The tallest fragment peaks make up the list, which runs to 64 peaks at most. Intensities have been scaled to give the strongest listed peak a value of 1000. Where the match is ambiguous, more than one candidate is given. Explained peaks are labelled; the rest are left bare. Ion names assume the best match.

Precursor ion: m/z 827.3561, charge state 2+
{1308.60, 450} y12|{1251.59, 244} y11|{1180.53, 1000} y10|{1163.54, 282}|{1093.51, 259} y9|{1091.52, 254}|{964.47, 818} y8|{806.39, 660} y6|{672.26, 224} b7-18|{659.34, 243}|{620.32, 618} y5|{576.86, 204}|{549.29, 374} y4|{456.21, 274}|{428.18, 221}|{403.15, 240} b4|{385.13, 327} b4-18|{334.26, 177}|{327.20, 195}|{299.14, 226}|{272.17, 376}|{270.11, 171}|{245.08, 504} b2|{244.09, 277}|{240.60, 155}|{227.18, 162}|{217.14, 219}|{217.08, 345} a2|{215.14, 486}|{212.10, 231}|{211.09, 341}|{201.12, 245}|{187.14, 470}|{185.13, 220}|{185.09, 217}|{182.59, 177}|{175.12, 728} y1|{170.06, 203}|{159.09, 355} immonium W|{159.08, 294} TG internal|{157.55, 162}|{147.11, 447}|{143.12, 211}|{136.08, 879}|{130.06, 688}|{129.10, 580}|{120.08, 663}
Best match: DETGASESAWASWTR
Confidence in the match: strong
Lower-ranked matches: n/a
Mods: none
Theoretical neutral mass: 1652.7067 Da
Mass error: -5.5 ppm
Bonds covered: 10 of 14
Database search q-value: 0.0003
Neutral mass: 1652.698 Da
Order not fixed by the main ion series: D1-E2, S8-A9, S12-T14

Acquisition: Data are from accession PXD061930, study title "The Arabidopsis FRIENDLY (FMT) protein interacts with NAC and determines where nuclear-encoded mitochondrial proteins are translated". Source organism: Arabidopsis thaliana. The study asks which proteins are near the Arabidopsis FRIENDLY (FMT) protein during translation, using TurboID proximity labelling. Seedlings expressing Turbo-FMT or the Turbo-YFP control were labelled with biotin, with or without prior cycloheximide to block translation. Biotinylated proteins were purified and identified by LC-MS/MS. The sample: material: seedlings; time: 8 days growth, 6 h biotin labelling; medium: liquid medium; extract: streptavidin-purified biotinylated proteins, on-bead trypsin digest. Enzyme used for proteolysis: trypsin. Source instrument: Q Exactive Plus.